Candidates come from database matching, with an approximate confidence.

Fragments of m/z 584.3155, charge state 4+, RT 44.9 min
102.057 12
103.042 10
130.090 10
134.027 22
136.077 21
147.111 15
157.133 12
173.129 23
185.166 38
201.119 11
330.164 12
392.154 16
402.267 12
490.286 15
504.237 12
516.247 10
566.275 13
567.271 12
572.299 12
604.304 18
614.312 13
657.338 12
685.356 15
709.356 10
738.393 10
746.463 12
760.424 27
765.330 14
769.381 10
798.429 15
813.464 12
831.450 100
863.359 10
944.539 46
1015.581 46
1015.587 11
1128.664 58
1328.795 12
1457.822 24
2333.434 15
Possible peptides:
1. LVYNNC[+57.0215]LESILALADDKAALK, 0.99
Calculated mass: 2333.2301 Da; Precursor error: +1.2 ppm; Explained intensity: 57%; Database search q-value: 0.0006; Protein: Dimeric phloem specific lectin PP2 (E5676_scaffold302G00020, A0A5D3CK31); Position in protein: 15-35; Species: Cucumis melo; Neutral mass: 2333.233 Da; Residues the ladder does not order: L1-N5, C6-L7, S9-I10, D15-K17, A18-L20
Annotation: 136.077 -> Y immonium | 147.111 -> y1 | 185.166 -> a2 | 330.164 -> int LES | 392.154 -> int YNN | 402.267 -> y4 | 604.304 -> b5 | 760.424 -> y7 | 831.450 -> y8 | 944.539 -> y9 | 1015.581 -> y10 | 1128.664 -> y11 | 1328.795 -> y13 | 1457.822 -> y14

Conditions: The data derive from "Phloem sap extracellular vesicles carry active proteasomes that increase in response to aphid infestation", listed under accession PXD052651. Sample origin: Cucumis melo var. momordica. Recorded for this sample: material: phloem sap extracellular vesicles. Protein digestion was performed with trypsin. These spectra were measured on TripleTOF 5600.